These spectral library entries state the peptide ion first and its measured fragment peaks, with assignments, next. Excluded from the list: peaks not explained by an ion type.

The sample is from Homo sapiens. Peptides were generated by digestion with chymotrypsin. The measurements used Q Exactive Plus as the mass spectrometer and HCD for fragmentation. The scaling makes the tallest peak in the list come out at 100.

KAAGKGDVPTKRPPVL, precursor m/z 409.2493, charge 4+
132.102[100.0] <y1+>, 183.113[10.8] <b2-NH3+>, 200.139[6.8] <b2+>, 306.160[23.2] <b7-NH3++>, 311.171[7.7] <b4-NH3+>, 314.674[12.7] <b7++>,
328.199[13.9] <b4+>, 355.695[19.3] <b8-NH3++>, 364.209[21.9] <b8++>, 404.993[14.6] <precursor-NH3++++>, 405.246[11.9] <precursor-NH3++++ isotope>, 454.292[25.7] <y8++>,
478.952[10.5] <y14+++>, 479.307[13.9] <int. KRPP>, 483.302[7.1] <int. PTKR>, 501.632[10.2] <b15+++>, 502.631[16.1] <y15+++>, 503.825[14.5] <y9++>,
580.357[18.6] <int. PTKRP>, 581.379[14.0] <y5+>, 589.847[17.5] <y11++>, 611.314[14.0] <b7-NH3+>, 628.340[15.2] <b7+>, 673.899[20.3] <y13-NH3++>,
677.409[11.9] <int. PTKRPP>, 682.406[10.4] <y13++>, 709.476[12.8] <y6+>, 727.411[10.7] <b8+>, 810.523[9.2] <y7+>, 907.565[9.7] <y8+>
Reliability: 99%

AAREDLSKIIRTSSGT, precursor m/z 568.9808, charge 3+
102.055[21.1] <y1-H2O+>, 115.087[8.9] <a2+>, 120.066[45.6] <y1+>, 143.081[5.9] <b2+>, 159.077[25.9] <y2-H2O+>, 173.128[11.7] <int. LS-CO>,
177.087[12.7] <y2+>, 198.124[7.0] <int. SK-H2O>, 201.123[6.1] <int. LS>, 216.134[26.4] <int. SK>, 246.108[9.1] <y3-H2O+>, 427.230[9.5] <b8-H2O++>,
436.234[8.3] <b8++>, 481.782[9.0] <y9++>, 483.771[22.1] <b9-H2O++>, 492.777[26.8] <b9++>, 525.297[9.2] <y10++>, 543.252[73.6] <b5+>,
562.977[26.4] <precursor-H2O+++>, 581.843[18.6] <y11++>, 608.302[26.2] <y6+>, 656.337[54.0] <b6+>, 712.405[7.8] <b13-H2O++>, 715.371[14.4] <a7+>,
721.386[100.0] <y7+>, 725.356[21.0] <b7-H2O+>, 743.367[73.8] <b7+>, 755.914[9.6] <b14-H2O++>, 764.926[12.2] <b14++>, 784.423[9.1] <b15-H2O++>,
793.435[50.5] <b15++>, 834.468[92.6] <y8+>, 871.464[32.4] <b8+>, 962.571[10.7] <y9+>
Reliability: 99%

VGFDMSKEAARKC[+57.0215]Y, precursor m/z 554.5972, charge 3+
104.053[2.3] <M immonium>, 120.081[33.8] <F immonium>, 129.102[18.9] <a2+>, 136.076[9.9] <Y immonium>, 157.097[12.4] <b2+>, 177.102[8.8] <int. GF-CO>,
182.081[2.5] <y1+>, 198.125[1.1] <int. SK-H2O>, 205.097[4.6] <int. GF>, 216.134[3.6] <int. SK>, 219.080[2.0] <int. MS>, 235.108[1.8] <int. FD-CO>,
247.075[1.1] <int. DM>, 263.102[3.7] <int. FD>, 320.124[11.6] <int. GFD>, 324.102[1.0] <y2-H2O+>, 342.111[5.0] <y2+>, 384.695[2.8] <y6++>,
419.194[1.8] <b4+>, 449.215[1.2] <y7++>, 462.202[1.1] <int. DMSK>, 470.207[1.7] <y3+>, 502.566[5.6] <y12+++>, 504.750[1.6] <y8-NH3++>,
513.261[5.4] <y8++>, 521.574[11.4] <y13+++>, 556.779[13.5] <y9++>, 622.301[20.5] <y10++>, 626.305[3.4] <y4+>, 660.846[1.7] <b12++>,
670.811[2.2] <y11-H2O++>, 671.301[3.3] <y11-NH3++>, 679.813[30.9] <y11++>, 697.343[4.7] <y5+>, 744.345[2.5] <y12-H2O++>, 744.838[1.6] <y12-NH3++>,
753.345[25.8] <y12++>, 768.380[10.9] <y6+>, 772.852[3.5] <y13-H2O++>, 773.356[5.3] <y13-H2O++ isotope>, 781.857[100.0] <y13++>, 879.411[1.1] <y7-H2O+>,
880.398[1.0] <y7-NH3+>, 897.422[13.8] <y7+>, 1025.526[4.5] <y8+>, 1112.551[8.2] <y9+>, 1358.613[1.4] <y11+>
Reliability: 99%

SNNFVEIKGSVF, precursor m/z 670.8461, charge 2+
102.055[12.1] <E immonium>, 120.081[100.0] <F immonium>, 166.086[49.6] <y1+>, 185.055[16.2] <b2-NH3+>, 202.082[88.6] <b2+>, 226.118[10.2] <int. GSV-H2O>,
244.129[7.0] <int. GSV>, 265.154[8.0] <y2+>, 288.129[5.5] <a3+>, 299.097[18.0] <b3-NH3+>, 316.124[46.3] <b3+>, 361.187[9.1] <int. NFV>,
372.224[14.3] <int. KGSV>, 435.196[16.2] <a4+>, 446.166[10.1] <b4-NH3+>, 463.191[26.5] <b4+>, 537.302[49.0] <y5+>, 562.261[6.4] <b5+>,
650.388[26.0] <y6+>, 761.417[13.2] <y7-H2O+>, 779.428[40.0] <y7+>, 860.483[6.0] <y8-H2O+>, 878.496[41.9] <y8+>, 1025.561[10.1] <y9+>,
1076.541[8.5] <b10+>
Reliability: 99%